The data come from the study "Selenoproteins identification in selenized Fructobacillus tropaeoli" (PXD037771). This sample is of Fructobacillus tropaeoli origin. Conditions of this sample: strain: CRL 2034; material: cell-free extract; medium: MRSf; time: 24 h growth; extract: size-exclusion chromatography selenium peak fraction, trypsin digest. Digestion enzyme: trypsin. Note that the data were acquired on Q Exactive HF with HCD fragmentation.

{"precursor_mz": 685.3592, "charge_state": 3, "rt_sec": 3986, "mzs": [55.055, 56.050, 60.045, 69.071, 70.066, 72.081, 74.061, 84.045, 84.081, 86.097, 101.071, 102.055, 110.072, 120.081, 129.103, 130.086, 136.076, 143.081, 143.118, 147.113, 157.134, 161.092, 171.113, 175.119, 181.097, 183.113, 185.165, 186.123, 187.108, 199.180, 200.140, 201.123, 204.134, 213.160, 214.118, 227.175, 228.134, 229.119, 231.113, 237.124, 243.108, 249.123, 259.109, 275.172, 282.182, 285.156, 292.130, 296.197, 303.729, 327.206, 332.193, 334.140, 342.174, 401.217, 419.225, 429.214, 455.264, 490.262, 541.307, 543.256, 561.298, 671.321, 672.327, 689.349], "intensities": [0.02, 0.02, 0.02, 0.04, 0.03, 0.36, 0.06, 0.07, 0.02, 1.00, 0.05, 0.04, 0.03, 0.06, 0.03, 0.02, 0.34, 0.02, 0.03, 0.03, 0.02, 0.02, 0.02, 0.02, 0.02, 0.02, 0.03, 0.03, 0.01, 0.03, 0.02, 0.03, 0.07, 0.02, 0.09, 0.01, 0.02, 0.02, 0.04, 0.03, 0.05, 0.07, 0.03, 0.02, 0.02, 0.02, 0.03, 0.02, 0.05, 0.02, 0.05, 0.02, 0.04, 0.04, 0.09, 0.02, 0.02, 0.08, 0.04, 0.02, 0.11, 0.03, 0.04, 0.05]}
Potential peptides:
- EFGLNQVIISTYQAASGAGK	90%
Chemical formula: C91H144N24O30
Precursor mass error: +3.8 ppm
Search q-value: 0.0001
Protein: Aspartate-semialdehyde dehydrogenase (asd, A0A3F3GXW5)
Location: 147-166
Taxon: Fructobacillus tropaeoli
Neutral mass: 2053.056 Da
Residues whose order the peaks leave open: E1-G3, L4-Q13
Interpreted peaks: 60.045 -> Imm-S | 72.081 -> Imm-V | 74.061 -> y1²⁺ | 84.045 -> Imm-E-H2O | 84.081 -> Imm-K-NH3 | 86.097 -> Imm-L/I | 101.071 -> Imm-Q | 102.055 -> a1 | 120.081 -> Imm-F | 129.103 -> y1-H2O | 130.086 -> y1-NH3 | 136.076 -> Imm-Y | 143.081 -> int AA | 143.118 -> int GL-CO | 147.113 -> y1 | 171.113 -> int GL | 183.113 -> int IS-H2O | 185.165 -> int VI-CO | 186.123 -> y2-H2O | 187.108 -> y2-NH3 | 199.180 -> int II-CO | 200.140 -> int LN-CO | 201.123 -> int IS | 204.134 -> y2 | 213.160 -> int VI | 227.175 -> int II | 228.134 -> int LN | 237.124 -> y6-NH3²⁺ | 243.108 -> int NQ | 249.123 -> a2 | 259.109 -> b2-H2O | 275.172 -> y3 | 285.156 -> int GLN | 292.130 -> int YQ | 332.193 -> y4 | 334.140 -> b3 | 401.217 -> y5-H2O | 419.225 -> y5 | 429.214 -> b4-H2O | 455.264 -> int LNQV | 490.262 -> y6 | 543.256 -> b5-H2O | 561.298 -> y7 | 671.321 -> b6-H2O | 672.327 -> y8-NH3